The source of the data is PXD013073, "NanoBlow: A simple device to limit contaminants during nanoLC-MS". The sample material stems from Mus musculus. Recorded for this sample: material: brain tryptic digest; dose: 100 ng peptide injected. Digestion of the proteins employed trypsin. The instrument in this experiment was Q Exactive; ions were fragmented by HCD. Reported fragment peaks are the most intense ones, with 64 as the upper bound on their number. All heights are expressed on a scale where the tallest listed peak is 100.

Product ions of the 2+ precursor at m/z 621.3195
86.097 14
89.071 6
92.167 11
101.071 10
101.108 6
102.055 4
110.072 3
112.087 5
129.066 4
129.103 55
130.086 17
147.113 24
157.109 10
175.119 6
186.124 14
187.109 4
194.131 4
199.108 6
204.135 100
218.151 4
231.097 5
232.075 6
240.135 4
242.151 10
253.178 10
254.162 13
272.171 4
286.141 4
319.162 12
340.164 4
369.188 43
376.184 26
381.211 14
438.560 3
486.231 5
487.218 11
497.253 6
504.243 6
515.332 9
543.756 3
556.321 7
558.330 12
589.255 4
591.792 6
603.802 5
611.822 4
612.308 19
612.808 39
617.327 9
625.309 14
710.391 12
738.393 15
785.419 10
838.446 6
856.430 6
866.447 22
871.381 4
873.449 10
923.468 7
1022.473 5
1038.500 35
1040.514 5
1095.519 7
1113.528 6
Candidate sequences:
- RPDQQLQGDGK - 99%
Modifications: none
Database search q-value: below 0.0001
Protein match: SERPINE1 mRNA-binding protein 1 (Serbp1, Q9CY58)
Position in protein: 112-122
Organism: Mus musculus
Explained peaks:
- y1, 147.113
- y2, 204.135
- y3, 319.162
- y4, 376.184
- y5, 504.243
- y6, 617.327
- y8, 873.449
- b2, 254.162
- b3, 369.188
- b4, 497.253
- b5, 625.309
- b6, 738.393
- b7, 866.447
- b8, 923.468
- b9, 1038.500
- b10, 1095.519
- y1-18, 129.103
- y1-17, 130.086
- y2-18, 186.124
- y2-17, 187.109
- y5-18, 486.231
- y5-17, 487.218
- y8-17, 856.430
- precursor-18^2+, 612.308
- precursor-17^2+, 612.808
- QL internal, 242.151
- immonium L/I, 86.097
- immonium Q, 101.071
- immonium K, 101.108
- immonium R-17, 112.087